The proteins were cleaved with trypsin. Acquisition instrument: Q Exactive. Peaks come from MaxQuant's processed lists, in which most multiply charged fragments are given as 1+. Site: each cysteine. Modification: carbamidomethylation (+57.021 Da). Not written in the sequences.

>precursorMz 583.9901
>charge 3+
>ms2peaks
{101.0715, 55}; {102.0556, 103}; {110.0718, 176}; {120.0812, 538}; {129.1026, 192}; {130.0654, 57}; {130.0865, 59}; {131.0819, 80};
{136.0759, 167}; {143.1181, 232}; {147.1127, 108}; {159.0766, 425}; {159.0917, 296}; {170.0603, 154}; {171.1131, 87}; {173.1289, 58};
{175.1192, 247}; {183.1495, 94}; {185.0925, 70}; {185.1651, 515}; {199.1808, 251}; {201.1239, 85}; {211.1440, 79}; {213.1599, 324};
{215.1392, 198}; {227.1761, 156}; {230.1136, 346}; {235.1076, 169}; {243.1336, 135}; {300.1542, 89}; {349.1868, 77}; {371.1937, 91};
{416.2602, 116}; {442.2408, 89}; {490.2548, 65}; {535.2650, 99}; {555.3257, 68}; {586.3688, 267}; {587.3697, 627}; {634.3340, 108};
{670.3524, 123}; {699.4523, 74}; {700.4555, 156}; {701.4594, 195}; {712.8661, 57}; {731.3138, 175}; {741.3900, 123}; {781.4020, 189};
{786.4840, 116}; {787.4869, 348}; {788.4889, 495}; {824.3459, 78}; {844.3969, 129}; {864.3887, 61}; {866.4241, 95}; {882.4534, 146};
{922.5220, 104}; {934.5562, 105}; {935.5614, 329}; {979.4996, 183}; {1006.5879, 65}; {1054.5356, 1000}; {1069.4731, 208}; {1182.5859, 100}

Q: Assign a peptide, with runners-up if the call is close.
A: VIILEGAPLLCEASHK - 99%

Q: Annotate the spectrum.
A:
147.1127 → y(1)
442.2408 → y(4)
731.3138 → y(6)
844.3969 → y(7)
1054.5356 → y(9)
1182.5859 → y(11)
712.8661 → y(13)++
213.1599 → b(2)
129.1026 → y(1)-H2O
130.0865 → y(1)-NH3
185.1651 → a(2)
300.1542 → internal-LEG
371.1937 → internal-LEGA
102.0556 → immonium E
110.0718 → immonium H

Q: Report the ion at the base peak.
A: The annotation at m/z 1054.5356 is y(9), which stands for the last 9 residues (PLLCEASHK), charge 1+.

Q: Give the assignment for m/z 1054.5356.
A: The ion at m/z 1054.5356 is y(9), corresponding to the last 9 residues (PLLCEASHK), charge 1+.